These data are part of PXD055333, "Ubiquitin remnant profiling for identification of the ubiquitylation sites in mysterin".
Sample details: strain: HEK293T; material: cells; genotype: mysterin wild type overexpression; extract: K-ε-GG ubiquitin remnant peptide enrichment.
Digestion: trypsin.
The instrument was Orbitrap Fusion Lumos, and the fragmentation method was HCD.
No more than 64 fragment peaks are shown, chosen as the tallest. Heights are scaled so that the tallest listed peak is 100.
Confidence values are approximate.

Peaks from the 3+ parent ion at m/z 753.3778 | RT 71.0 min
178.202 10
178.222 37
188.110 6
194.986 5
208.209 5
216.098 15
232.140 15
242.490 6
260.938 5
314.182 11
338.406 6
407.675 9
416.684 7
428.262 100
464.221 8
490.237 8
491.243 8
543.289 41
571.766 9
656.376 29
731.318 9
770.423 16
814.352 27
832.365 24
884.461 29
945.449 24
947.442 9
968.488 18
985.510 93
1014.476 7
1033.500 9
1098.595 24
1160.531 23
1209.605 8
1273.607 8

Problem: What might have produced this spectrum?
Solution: K[GG]AC[Carbamidomethyl]ADATLSQITNNIDPVGR, probability 99%

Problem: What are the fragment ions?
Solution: y2 at 232.140, y4 at 428.262, y5 at 543.289, y6 at 656.376, y7 at 770.423, y8 at 884.461, y9 at 985.510, y10 at 1098.595, b2 at 314.182, b6 at 731.318, b7 at 832.365, b7 2+ at 416.684, b8 at 945.449, b10 at 1160.531, y9-NH3 at 968.488, b7-H2O at 814.352, b7-H2O 2+ at 407.675, b8-H2O 2+ at 464.221, b9-H2O at 1014.476, b10-H2O 2+ at 571.766, b19-H2O 2+ at 1033.500, SQ internal at 216.098

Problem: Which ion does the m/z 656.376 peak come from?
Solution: At m/z 656.376: y6, corresponding to the last 6 residues (IDPVGR), charge 1+.

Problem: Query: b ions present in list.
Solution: b2, b6, b7, b8 and b10.

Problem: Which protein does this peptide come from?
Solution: Guanine nucleotide-binding protein G(I)/G(S)/G(T) subunit beta-1 (GNB1, P62873), residues 23 to 42.

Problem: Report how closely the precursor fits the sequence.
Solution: Calc. m/z 753.3780, error -0.2 ppm.